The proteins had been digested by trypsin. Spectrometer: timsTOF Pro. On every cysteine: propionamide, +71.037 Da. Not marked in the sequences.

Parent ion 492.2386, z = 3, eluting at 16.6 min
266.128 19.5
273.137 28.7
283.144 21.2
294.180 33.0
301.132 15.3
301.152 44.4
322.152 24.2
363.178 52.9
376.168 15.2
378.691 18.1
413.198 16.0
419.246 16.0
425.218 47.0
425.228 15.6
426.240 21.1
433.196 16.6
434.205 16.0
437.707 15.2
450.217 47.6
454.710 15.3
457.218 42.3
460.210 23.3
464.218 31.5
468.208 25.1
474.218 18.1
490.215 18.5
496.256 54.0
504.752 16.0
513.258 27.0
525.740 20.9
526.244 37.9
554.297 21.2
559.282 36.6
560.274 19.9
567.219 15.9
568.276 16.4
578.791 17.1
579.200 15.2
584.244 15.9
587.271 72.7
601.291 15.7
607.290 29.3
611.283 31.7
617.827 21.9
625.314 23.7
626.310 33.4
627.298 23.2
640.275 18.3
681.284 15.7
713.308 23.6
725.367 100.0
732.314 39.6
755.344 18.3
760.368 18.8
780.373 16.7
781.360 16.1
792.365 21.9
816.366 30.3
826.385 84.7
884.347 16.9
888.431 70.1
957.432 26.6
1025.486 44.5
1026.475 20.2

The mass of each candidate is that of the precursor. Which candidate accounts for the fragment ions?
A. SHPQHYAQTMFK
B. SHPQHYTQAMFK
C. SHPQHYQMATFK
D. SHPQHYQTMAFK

Which one? B, SHPQHYTQAMFK. Matched ions (b and y): 9 for A, 11 for B, 7 for C and 9 for D.

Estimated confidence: 0.98
Identified fragments: 294.180: y2, 301.152: int(TQA), 322.152: b3, 363.178: int(HPQ), 425.218: y3, 450.217: b4, 490.215: b8(2+), 496.256: y4, 525.740: b9(2+), 526.244: int(PQHY), 568.276: y9-18(2+), 587.271: b5, 607.290: y5-17, 725.367: y6, 732.314: b6-18, 755.344: int(PQHYTQ), 888.431: y7, 1025.486: y8